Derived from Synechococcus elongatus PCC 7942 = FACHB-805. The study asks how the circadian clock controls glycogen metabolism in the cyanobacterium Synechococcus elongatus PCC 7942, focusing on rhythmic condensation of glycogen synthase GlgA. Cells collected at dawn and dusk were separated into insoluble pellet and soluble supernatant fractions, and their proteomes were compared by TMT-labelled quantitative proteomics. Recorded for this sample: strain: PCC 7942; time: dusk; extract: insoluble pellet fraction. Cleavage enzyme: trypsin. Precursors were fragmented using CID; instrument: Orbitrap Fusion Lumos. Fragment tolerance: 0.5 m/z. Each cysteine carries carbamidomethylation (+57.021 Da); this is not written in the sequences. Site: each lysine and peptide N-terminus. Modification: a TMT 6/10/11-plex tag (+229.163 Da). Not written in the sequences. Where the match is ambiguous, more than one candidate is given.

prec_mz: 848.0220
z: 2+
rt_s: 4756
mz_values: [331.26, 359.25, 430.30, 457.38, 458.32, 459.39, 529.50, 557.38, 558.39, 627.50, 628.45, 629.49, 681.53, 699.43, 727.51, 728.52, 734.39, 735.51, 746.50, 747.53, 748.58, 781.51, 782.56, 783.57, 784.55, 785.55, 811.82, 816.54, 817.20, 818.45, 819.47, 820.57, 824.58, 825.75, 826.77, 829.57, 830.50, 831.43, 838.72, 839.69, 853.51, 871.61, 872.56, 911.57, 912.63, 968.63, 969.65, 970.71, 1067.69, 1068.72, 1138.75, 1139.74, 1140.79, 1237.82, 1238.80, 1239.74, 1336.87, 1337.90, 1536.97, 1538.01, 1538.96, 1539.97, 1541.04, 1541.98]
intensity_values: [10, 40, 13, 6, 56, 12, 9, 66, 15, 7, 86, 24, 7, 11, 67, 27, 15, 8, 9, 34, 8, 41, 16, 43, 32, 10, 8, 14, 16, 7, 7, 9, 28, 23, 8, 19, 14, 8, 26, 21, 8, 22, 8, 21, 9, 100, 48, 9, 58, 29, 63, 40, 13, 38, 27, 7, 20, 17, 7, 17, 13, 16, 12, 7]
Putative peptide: EVVAVGSPVLQVIR
Reliability: 0.99
Modifications: only the fixed ones
Theoretical neutral mass: 1694.0293 Da
From protein: Dephospho-CoA kinase (coaE, Q31RL4)
Protein positions: 48-61
Precursor neutral mass: 1694.029 Da
Peak assignments: {"824.58": "y7", "911.57": "y8", "968.63": "y9", "1067.69": "y10", "1138.75": "y11", "1237.82": "y12", "1336.87": "y13", "359.25": "b1", "458.32": "b2", "557.38": "b3", "871.61": "b7", "853.51": "b7-H2O", "331.26": "a1", "430.30": "a2", "529.50": "a3", "699.43": "a5", "628.45": "y5 or b4", "727.51": "y6 or b5", "459.39": "b2 M+1", "558.39": "b3 M+1", "872.56": "b7 M+1", "912.63": "y8 M+1", "969.65": "y9 M+1", "1068.72": "y10 M+1", "1139.74": "y11 M+1", "1238.80": "y12 M+1", "1337.90": "y13 M+1"}